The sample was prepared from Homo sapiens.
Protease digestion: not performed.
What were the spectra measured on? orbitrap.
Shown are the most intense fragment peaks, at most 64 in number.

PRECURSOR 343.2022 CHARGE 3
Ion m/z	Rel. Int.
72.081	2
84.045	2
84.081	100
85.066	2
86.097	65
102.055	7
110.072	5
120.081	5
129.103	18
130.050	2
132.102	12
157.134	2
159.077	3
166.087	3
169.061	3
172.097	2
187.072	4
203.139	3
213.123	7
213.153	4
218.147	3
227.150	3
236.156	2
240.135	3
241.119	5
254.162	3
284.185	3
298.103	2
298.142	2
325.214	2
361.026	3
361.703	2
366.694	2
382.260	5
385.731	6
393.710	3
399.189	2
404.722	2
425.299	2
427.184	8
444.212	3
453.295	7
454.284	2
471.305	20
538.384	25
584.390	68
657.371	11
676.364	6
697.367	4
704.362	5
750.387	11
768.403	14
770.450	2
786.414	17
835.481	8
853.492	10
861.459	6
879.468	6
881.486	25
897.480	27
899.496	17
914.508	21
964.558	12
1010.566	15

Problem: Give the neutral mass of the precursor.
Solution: The calculation (m/z − 1.00728) × 3 returns 1026.585 Da.

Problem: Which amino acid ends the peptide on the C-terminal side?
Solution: Leucine or isoleucine, written L/I.

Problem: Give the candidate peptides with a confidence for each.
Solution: KEGEPRKAI [99%]

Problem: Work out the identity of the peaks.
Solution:
84.045	imm. E-H2O
84.081	imm. K-NH3
86.097	imm. L/I
102.055	imm. E
132.102	y1
203.139	y2
240.135	b2-H2O
241.119	b2-NH3
284.185	y5-NH3(2+)
298.142	b3-NH3
382.260	int PRK
385.731	y7(2+)
404.722	b7-NH3(2+)
427.184	b4-NH3
444.212	b4
453.295	int PRKA
584.390	y5
697.367	b6
770.450	y7
879.468	b8-NH3
881.486	y8-H2O
899.496	y8

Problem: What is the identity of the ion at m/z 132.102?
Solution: The ion observed at m/z 132.102 is y1. It represents the last residue (I), charge 1+.

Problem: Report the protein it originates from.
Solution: DnaJ homolog subfamily C member 3 (DNAJC3, Q13217), residues 200 to 208.

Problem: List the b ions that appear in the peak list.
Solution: b4 and b6.

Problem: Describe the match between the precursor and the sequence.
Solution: The deviation from the calculated m/z of 343.2013 is +2.5 ppm.